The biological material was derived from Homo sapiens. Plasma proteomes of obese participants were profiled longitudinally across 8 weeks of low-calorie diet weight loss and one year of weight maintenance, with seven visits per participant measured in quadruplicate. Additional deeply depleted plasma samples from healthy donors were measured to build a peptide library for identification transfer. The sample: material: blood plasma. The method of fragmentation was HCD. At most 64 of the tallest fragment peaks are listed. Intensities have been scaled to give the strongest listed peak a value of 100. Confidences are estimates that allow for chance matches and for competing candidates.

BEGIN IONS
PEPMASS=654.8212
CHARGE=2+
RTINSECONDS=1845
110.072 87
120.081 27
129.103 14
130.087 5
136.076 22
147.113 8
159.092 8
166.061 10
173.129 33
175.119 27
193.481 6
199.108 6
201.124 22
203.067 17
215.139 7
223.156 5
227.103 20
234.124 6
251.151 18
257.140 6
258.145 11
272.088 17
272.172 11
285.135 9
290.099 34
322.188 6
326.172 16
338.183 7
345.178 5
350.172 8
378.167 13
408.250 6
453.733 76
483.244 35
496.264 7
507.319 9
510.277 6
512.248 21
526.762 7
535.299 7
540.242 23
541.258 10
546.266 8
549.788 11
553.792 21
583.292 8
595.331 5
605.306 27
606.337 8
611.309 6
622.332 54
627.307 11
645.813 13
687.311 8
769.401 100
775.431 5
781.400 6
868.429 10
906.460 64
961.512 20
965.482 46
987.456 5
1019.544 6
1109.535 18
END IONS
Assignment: SDSLHFSNVFR (99%)
Chemical formula: C58H85N17O18
Precursor mass error: +1.5 ppm
Cleavages seen: 9 of 10
Protein's organism: Homo sapiens
Fragment matches:
- H immonium, 110.072
- F immonium, 120.081
- internal-SL-CO, 173.129
- y(1), 175.119
- internal-SL, 201.124
- b(2), 203.067
- internal-LH-CO, 223.156
- internal-LH, 251.151
- internal-HF-CO, 257.140
- b(3)-H2O, 272.088
- internal-HF, 285.135
- b(3), 290.099
- y(2), 322.188
- internal-SLH, 338.183
- y(7)++, 453.733
- y(8)++, 510.277
- a(5), 512.248
- y(4), 535.299
- b(5), 540.242
- y(9)++, 553.792
- y(5)-NH3, 605.306
- y(10)++, 611.309
- y(5), 622.332
- p-H2O++, 645.813
- b(6), 687.311
- y(6), 769.401
- y(7), 906.460
- b(9), 987.456
- y(8), 1019.544